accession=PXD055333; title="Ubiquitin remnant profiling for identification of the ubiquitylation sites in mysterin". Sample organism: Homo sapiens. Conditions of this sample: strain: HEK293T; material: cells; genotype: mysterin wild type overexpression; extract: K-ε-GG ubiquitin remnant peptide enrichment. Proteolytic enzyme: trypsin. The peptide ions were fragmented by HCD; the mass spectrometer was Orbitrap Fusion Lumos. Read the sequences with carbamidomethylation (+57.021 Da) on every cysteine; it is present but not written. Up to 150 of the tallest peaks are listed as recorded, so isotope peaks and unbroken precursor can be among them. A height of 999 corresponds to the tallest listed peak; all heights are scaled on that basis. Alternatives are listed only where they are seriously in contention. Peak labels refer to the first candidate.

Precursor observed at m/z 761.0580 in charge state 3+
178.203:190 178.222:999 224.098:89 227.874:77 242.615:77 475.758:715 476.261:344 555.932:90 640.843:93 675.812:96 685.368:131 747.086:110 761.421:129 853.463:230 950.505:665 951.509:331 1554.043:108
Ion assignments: 475.758 (y(9)++); 476.261 (y(9)++ 13C); 685.368 (y(6)); 853.463 (y(8)); 950.505 (y(9)); 951.509 (y(9) 13C)
Call: ALK(gg)ALQDMSSTAPPAPQPSTR
ID confidence: toss-up, 60%
Alternative assignments: -
Precursor neutral mass: 2280.152 Da